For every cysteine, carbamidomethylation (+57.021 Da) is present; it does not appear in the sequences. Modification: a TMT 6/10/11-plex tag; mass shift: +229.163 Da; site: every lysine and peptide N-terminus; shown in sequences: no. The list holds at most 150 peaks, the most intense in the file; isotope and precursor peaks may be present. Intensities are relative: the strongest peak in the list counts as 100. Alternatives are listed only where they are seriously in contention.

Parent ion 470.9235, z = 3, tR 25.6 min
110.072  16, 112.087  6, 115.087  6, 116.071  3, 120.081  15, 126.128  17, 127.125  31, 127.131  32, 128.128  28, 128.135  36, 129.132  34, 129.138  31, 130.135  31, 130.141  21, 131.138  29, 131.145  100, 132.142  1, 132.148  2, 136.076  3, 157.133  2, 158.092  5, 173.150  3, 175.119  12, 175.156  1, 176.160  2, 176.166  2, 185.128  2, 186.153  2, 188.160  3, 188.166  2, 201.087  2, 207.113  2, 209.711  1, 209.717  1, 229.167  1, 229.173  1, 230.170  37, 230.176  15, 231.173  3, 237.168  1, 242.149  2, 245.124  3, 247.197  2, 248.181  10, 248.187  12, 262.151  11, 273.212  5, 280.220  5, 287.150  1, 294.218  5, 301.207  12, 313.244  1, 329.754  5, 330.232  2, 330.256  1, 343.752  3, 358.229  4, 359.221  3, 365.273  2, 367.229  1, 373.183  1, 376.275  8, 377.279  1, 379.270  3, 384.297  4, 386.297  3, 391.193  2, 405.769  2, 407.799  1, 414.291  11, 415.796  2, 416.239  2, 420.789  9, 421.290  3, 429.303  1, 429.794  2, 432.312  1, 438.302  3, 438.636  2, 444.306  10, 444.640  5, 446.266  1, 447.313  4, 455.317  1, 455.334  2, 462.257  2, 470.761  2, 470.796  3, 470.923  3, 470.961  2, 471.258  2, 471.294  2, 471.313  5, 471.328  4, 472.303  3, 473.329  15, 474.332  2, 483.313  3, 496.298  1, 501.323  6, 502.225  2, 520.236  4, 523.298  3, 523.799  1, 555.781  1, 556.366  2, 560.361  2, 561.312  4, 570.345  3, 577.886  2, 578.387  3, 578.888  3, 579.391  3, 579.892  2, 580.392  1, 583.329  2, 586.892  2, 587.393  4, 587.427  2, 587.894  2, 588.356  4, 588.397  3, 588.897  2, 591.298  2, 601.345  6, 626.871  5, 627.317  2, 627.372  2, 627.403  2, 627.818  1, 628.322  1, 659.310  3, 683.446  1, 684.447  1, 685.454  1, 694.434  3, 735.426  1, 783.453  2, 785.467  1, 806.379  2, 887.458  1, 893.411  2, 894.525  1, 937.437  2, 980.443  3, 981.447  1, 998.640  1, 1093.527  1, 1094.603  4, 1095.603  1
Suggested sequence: ALSSFREESR
How sure: 99%
Other candidates: -
Modifications: only the fixed ones; Backbone bonds with an ion: 9 of 9; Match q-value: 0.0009; Protein's organism: Homo sapiens
Peaks accounted for: R-NH3 immonium (112.09), F immonium (120.08), reporter (126.13), reporter (127.13), reporter (127.13), reporter (128.13), reporter (128.14), reporter (129.13), reporter (129.14), reporter (130.14), reporter (130.14), reporter (131.14), reporter (131.15), reporter iso1 (132.14), reporter iso1 (132.15), y1-NH3+ (158.09), y1+ (175.12), tag ion (230.17), tag ion iso1 (231.17), y2-NH3+ (245.12), y2+ (262.15), a1+ (273.21), b1+ (301.21), y3-H2O+ (373.18), a2+ (386.30), y3+ (391.19), b2+ (414.29), b6++ (446.27), p+++ (470.92), p+++ iso1 (471.26), a3+ (473.33), a3+ iso1 (474.33), b3-H2O+ (483.31), b3+ (501.32), y4-H2O+ (502.23), y4+ (520.24), y9++ (555.78), a4+ (560.36), b4-H2O+ (570.35), b4+ (588.36), y5-NH3+ (659.31), b5+ (735.43), y6-NH3+ (806.38), y7-NH3+ (893.41), y8-NH3+ (980.44), y8-NH3+ iso1 (981.45), y9-NH3+ (1093.53)

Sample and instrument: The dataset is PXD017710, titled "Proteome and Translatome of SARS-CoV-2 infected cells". Species sampled: Homo sapiens. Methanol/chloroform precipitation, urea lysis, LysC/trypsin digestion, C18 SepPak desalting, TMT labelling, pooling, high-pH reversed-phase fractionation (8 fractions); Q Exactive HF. Sample details: run type: fraction series; material: cells; fraction: 4. For digestion, trypsin was used. Mass spectrometer Q Exactive HF, fragmentation HCD.